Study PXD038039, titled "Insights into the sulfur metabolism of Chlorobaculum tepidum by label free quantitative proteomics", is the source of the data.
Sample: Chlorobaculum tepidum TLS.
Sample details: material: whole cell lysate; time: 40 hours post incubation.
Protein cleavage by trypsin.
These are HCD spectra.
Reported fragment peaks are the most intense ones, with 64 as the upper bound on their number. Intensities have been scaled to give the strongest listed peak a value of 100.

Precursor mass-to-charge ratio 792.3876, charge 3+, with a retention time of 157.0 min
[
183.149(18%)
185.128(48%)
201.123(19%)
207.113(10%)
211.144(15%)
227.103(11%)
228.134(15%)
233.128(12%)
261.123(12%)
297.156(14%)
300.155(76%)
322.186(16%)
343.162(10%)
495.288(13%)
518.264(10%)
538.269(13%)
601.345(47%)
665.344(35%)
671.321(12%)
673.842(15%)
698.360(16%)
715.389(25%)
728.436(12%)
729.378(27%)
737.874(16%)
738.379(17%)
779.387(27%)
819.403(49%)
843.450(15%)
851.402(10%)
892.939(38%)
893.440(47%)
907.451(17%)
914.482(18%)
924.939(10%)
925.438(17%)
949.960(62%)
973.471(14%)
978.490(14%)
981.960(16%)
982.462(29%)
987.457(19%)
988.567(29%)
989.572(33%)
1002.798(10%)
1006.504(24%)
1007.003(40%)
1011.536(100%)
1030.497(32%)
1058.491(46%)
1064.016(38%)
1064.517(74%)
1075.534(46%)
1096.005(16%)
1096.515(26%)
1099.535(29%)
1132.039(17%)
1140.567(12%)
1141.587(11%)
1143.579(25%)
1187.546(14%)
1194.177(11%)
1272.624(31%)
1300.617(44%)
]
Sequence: no peptide assigned
Measured neutral mass: 2374.141 Da